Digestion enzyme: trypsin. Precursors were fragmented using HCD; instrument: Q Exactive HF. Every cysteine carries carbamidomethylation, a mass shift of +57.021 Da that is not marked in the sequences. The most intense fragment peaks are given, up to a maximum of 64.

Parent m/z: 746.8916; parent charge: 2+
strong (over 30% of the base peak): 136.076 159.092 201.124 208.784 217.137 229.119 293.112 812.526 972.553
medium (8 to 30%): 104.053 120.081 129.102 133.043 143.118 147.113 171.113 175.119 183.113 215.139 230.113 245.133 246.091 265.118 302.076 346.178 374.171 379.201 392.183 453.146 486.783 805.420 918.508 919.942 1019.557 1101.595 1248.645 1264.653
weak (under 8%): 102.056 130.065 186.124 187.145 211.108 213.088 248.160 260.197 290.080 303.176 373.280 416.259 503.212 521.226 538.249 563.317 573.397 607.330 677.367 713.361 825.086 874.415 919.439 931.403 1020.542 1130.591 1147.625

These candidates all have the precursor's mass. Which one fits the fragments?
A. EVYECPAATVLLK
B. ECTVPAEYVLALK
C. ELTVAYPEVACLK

A, EVYECPAATVLLK. The b and y ion matches total 12 for A, 3 for B and 2 for C.

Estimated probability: 0.99
Peak labels:
102.056: a1
129.102: y1-H2O
133.043: Imm-C(cam)
136.076: Imm-Y
147.113: y1
201.124: a2
211.108: b2-H2O
229.119: b2
260.197: y2
265.118: int. YE-CO
290.080: int. EC
293.112: int. YE
373.280: y3
374.171: b3-H2O
392.183: b3
453.146: int. YEC
486.783: y9^2
503.212: b4-H2O
521.226: b4
573.397: y5
812.526: y8
972.553: y9
1101.595: y10
1264.653: y11